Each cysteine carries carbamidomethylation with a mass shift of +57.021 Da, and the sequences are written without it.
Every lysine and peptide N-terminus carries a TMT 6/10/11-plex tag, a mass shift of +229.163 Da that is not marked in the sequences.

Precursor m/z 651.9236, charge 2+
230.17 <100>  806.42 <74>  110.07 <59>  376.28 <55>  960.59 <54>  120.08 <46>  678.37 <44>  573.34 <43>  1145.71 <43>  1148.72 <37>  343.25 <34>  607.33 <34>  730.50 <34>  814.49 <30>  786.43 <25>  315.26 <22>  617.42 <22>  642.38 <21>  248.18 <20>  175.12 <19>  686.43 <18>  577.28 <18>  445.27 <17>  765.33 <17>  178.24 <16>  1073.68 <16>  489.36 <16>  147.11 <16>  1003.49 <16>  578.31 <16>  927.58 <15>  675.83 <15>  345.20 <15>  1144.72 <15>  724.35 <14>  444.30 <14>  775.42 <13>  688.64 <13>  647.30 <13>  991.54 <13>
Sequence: ITELQLK
Match probability: 99%
Competing matches: none in contention
Modifications: only the fixed ones
Elemental formula: C54[13C]8H109N11[15N]2O16
Precursor error: +0.2 ppm
Cleavages seen: 6 of 6
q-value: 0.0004
From protein: Nucleoprotein TPR (TPR, A0ABI7WAT2)
Protein positions: 712-718
Fragment assignments: whole tag at 230.17; y1 at 376.28; y6 at 960.59; b3 at 573.34; b1 at 343.25; y4 at 730.50; b5 at 814.49; a1 at 315.26; y3 at 617.42; b4 at 686.43; y2 at 489.36; b6 at 927.58; b2 at 444.30

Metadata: Organism(s): Felis catus. Conditions of this sample: material: kidney medulla. Proteolysis was carried out with trypsin. Acquisition instrument: Orbitrap Fusion Lumos.